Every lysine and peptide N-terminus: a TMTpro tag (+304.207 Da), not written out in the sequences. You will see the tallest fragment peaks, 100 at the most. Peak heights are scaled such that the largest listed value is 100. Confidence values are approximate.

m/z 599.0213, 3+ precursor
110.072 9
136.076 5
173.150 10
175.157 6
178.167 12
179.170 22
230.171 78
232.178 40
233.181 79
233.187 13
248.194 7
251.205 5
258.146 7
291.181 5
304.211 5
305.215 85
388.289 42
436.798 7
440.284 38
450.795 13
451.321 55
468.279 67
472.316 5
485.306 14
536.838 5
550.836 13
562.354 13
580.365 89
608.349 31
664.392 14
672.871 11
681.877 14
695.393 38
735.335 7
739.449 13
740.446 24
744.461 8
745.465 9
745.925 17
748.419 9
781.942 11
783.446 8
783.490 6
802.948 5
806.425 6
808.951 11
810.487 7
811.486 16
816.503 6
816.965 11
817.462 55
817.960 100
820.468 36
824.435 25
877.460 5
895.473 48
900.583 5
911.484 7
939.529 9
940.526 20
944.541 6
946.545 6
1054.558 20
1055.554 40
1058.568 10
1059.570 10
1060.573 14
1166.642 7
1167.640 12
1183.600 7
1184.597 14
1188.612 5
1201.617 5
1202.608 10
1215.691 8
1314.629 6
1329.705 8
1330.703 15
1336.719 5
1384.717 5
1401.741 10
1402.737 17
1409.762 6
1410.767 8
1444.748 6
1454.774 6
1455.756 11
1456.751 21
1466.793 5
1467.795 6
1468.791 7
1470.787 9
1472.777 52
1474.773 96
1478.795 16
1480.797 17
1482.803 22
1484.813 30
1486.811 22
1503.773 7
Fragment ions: 451.321 is y1 +K | 580.365 is y2 +E | 695.393 is y3 +D | 824.435 is y4 +E | 895.473 is y5 +A | 664.392 is y6++ +K | 468.279 is b1 +Y | 900.583 is b2 +K | 450.795 is b2++ | 550.836 is b4++ +AE | 1215.691 is b5 +D | 608.349 is b5++ | 672.871 is b6++ +E | 562.354 is y2-H2O | 806.425 is y4-H2O | 877.460 is y5-H2O | 440.284 is a1 | 748.419 is int(KAED) | 136.076 is immonium Y | 305.215 is intact tag
Top hit: YKAEDEK (0.99)
Elemental formula: C62[13C]21H134N12[15N]6O24
Monoisotopic mass: 1794.0345 Da
Error: +4.2 ppm
Share of listed intensity explained: 30%
Cleavages seen: 6 of 6
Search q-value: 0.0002
Organism: Mus musculus
Measured neutral mass: 1794.042 Da
Order not shown by the fragments: none

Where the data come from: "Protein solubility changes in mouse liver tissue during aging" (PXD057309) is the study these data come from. The sample originates from Mus musculus. Sample conditions: run type: fraction series; material: liver; fraction: 40. The proteins were cleaved with trypsin. For these measurements the instrument was Orbitrap Exploris 480 and fragmentation was done by HCD.